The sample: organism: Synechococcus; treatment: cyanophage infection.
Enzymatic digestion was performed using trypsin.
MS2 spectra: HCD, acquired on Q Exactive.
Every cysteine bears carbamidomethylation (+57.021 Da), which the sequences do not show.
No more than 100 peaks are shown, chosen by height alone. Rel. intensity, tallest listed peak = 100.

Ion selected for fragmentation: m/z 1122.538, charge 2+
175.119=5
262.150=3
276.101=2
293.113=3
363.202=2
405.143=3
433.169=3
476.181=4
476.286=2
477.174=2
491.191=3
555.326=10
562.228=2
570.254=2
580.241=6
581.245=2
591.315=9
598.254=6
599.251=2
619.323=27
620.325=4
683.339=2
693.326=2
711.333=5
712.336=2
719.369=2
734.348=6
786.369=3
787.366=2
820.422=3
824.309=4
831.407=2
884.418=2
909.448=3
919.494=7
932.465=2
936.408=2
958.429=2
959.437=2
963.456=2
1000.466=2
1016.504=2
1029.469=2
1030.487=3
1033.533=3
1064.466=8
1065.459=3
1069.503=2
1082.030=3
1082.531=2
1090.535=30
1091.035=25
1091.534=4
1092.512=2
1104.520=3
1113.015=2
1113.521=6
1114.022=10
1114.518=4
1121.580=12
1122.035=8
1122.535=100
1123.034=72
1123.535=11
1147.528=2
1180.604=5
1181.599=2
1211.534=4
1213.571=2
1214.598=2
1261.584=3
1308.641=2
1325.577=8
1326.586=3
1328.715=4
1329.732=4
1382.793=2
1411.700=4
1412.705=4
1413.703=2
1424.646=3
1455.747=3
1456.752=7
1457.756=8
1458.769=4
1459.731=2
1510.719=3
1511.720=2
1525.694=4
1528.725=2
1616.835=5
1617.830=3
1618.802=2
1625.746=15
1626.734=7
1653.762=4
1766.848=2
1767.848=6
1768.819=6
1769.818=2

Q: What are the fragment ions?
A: 175.119 [y1 +R] | 262.150 [y2 +S] | 619.323 [y5 +PM(ox)I] | 734.348 [y6 +D] | 936.408 [y8 +SD] | 1064.466 [y10 +GA] | 1211.534 [y11 +F] | 1325.577 [y12 +N] | 1424.646 [y13 +V] | 1525.694 [y14 +T] | 1653.762 [y15 +Q] | 363.202 [b3 +KAY] | 476.286 [b4 +L] | 591.315 [b5 +D] | 719.369 [b6 +Q] | 820.422 [b7 +T] | 919.494 [b8 +V] | 1033.533 [b9 +N] | 1180.604 [b10 +F] | 1308.641 [b12 +GA] | 1510.719 [b14 +SD] | 1625.746 [b15 +D] | 555.326 [y5-CH4SO] | 1000.466 [y10-CH4SO] | 1261.584 [y12-CH4SO] | 1016.504 [b9-NH3] | 1090.535 [precursor-CH4SO(2+)] | 1113.521 [precursor-H2O(2+)] | 1114.022 [precursor-NH3(2+)] | 1122.535 [precursor(2+)] | 620.325 [y5 M+1] | 1091.035 [precursor-CH4SO(2+) M+1] | 1091.534 [precursor-CH4SO(2+) M+2] | 1114.518 [precursor-NH3(2+) M+1] | 1123.034 [precursor(2+) M+1] | 1123.535 [precursor(2+) M+2] | 1181.599 [b10 M+1] | 1326.586 [y12 M+1] | 1511.720 [b14 M+1]

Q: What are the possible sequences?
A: KAYLDQTVNFGASDDPM(ox)ISR
Probability correct: 0.99

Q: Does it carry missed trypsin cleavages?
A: Cleavage did not occur after K1; the total is 1.